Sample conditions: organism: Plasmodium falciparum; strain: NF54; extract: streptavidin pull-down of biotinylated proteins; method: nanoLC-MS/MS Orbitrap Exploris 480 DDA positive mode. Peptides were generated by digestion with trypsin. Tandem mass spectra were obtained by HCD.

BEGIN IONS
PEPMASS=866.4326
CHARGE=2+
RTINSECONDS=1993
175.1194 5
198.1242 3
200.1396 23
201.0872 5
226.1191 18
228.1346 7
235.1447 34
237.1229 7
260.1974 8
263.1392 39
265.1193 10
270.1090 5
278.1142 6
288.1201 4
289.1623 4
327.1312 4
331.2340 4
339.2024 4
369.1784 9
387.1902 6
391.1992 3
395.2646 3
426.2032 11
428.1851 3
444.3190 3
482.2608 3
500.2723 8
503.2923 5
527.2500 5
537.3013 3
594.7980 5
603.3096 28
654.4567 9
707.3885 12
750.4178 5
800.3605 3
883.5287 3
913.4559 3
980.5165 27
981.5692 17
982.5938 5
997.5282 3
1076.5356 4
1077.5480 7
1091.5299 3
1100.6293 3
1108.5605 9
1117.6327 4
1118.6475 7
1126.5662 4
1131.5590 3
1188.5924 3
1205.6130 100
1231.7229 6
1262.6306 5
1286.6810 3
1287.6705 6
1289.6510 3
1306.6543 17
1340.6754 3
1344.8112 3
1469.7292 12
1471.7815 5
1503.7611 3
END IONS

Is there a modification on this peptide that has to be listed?
Yes. Reportable: carbamidomethylation on C8.

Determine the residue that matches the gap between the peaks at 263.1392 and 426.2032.
Between the peaks lies a gap of 163.0640, matching tyrosine (Y), for which the residue mass is 163.0633.

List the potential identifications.
#1 VYYTPQIC(+57.02)GFTINR	99%

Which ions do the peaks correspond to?
y1 = 175.1194; internal-PQ-CO = 198.1242; internal-IN-CO = 200.1396; internal-PQ = 226.1191; internal-IN = 228.1346; a2 = 235.1447; internal-YT-CO = 237.1229; b2 = 263.1392; internal-YT = 265.1193; y2 = 289.1623; internal-PQI = 339.2024; b3 = 426.2032; internal-YYT = 428.1851; y4 = 503.2923; b4 = 527.2500; y10-NH3²⁺ = 594.7980; y10²⁺ = 603.3096; y6 = 707.3885; y9-NH3 = 1091.5299; y9 = 1108.5605; y10-NH3 = 1188.5924; y10 = 1205.6130; y11 = 1306.6543; y12 = 1469.7292

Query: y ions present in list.
y1, y2, y4, y6, y9, y10, y11 and y12.